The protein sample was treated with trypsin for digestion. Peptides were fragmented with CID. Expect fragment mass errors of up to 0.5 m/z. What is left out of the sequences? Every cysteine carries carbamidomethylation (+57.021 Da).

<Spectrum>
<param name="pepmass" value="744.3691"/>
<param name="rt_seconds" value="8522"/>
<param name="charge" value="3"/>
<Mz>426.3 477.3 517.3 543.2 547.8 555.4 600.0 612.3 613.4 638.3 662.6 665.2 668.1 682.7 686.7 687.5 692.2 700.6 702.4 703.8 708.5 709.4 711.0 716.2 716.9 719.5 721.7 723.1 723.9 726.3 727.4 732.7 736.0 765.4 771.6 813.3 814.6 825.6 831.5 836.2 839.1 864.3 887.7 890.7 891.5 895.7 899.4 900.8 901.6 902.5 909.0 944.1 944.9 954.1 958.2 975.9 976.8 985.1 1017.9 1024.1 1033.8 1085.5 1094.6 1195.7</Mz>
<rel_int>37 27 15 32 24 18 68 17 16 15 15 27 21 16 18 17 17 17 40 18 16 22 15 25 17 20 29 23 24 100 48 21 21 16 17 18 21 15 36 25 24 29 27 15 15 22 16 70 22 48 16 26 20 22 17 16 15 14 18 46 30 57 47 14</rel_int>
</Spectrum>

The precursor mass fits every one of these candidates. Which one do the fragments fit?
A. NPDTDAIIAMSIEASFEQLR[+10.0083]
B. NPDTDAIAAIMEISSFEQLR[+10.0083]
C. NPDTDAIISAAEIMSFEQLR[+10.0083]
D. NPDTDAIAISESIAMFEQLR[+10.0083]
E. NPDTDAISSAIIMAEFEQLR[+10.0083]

Select E (NPDTDAISSAIIMAEFEQLR[+10.0083]).

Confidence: 0.99
Interpreted peaks: 426.3 y3+, 517.3 y8++, 543.2 b5+, 555.4 y4+, 600.0 b12++, 702.4 y5+, 709.4 y12++ or b7-H2O+, 765.4 b15++, 831.5 y6+, 839.1 b16++, 902.5 y7+, 1024.1 b19++, 1085.5 b11+